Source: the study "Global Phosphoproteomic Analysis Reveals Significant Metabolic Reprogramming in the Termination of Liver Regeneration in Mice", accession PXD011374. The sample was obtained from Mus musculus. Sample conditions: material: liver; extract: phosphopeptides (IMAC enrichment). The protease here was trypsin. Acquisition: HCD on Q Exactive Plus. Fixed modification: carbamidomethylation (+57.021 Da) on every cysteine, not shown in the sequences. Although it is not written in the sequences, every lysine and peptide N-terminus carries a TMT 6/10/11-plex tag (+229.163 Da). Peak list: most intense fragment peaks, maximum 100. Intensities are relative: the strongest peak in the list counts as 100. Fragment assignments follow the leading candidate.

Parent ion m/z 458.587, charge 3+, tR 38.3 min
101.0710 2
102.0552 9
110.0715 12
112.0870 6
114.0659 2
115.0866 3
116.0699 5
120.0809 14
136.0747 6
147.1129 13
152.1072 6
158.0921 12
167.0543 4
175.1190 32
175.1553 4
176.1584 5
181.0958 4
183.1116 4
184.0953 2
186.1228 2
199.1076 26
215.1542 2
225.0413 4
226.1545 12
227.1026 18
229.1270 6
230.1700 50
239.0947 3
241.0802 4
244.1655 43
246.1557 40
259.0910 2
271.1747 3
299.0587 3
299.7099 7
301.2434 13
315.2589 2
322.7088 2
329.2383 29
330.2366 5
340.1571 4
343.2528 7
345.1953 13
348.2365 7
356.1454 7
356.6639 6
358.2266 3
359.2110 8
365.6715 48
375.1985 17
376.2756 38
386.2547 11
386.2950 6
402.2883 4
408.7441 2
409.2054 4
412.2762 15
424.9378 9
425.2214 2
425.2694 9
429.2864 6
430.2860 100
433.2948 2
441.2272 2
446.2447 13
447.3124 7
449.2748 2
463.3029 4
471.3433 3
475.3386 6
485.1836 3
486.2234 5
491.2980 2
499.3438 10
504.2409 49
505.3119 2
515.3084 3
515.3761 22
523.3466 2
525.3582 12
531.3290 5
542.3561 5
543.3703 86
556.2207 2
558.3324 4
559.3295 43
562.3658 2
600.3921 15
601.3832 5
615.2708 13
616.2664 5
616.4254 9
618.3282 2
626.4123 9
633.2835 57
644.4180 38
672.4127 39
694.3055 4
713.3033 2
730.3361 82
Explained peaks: 175.12 -> y1+ +R, 246.16 -> y2+ +A, 375.20 -> y3+ +E, 504.24 -> y4+ +E, 633.28 -> y5+ +E, 730.34 -> y6+ +P, 365.67 -> y6++, 329.24 -> b1+ +V, 430.29 -> b2+ +T, 543.37 -> b3+ +L, 644.42 -> b4+ +T, 158.09 -> y1-NH3+, 229.13 -> y2-NH3+, 615.27 -> y5-H2O+, 713.30 -> y6-NH3+, 356.66 -> y6-H2O++, 412.28 -> b2-H2O+, 525.36 -> b3-H2O+, 626.41 -> b4-H2O+, 301.24 -> a1+, 402.29 -> a2+, 515.38 -> a3+, 616.43 -> a4+, 181.10 -> int. TP-H2O, 199.11 -> int. TP, 227.10 -> int. PE, 241.08 -> int. EE-H2O, 259.09 -> int. EE, 356.15 -> int. PEE, 485.18 -> int. PEEE, 556.22 -> int. PEEEA, 102.06 -> imm(E), 112.09 -> imm(R-NH3), 230.17 -> whole tag
Top hit: VTLTPEEEAR (prob. 99%)
Elemental formula: C56[13C]4H101N14[15N]O21 | Cleavages seen: 9 of 9 | From protein: L-lactate dehydrogenase A chain (Ldha, P06151) | Measured neutral mass: 1372.739 Da | Order not shown by the fragments: none